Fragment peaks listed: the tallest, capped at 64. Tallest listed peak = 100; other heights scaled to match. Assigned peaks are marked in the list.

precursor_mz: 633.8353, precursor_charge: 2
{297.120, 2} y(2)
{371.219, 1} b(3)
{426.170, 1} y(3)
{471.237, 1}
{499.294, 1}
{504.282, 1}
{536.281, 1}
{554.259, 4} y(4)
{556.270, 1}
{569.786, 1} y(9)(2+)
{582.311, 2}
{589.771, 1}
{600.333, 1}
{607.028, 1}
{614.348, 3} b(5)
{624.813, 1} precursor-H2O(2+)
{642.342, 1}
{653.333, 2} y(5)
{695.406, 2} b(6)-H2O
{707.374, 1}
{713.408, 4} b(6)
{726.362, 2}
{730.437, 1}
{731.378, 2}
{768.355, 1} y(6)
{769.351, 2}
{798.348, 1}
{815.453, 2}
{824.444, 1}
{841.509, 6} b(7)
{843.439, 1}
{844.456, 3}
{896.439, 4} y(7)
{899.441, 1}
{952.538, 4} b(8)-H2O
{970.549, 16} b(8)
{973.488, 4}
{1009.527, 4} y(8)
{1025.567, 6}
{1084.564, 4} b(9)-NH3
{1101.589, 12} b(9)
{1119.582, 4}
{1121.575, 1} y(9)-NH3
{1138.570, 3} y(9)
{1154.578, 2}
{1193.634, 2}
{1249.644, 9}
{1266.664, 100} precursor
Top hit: KEIKDVKEMF (prob. 99%)
Monoisotopic mass: 1265.6690 Da; Intensity explained: 75%; Species: Homo sapiens; Order taken from the database: none

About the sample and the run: In terms of species, the sample is from Homo sapiens. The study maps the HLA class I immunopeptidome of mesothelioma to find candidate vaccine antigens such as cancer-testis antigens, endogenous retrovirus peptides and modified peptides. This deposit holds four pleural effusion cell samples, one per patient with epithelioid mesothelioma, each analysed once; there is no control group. Conditions of this sample: material: pleural effusion cells; clinical group: epithelioid malignant pleural mesothelioma; extract: HLA class I peptides (W6/32 immunoprecipitation). No protease was used to prepare these peptides. Acquisition was done on Bruker Daltonics timsTOF series.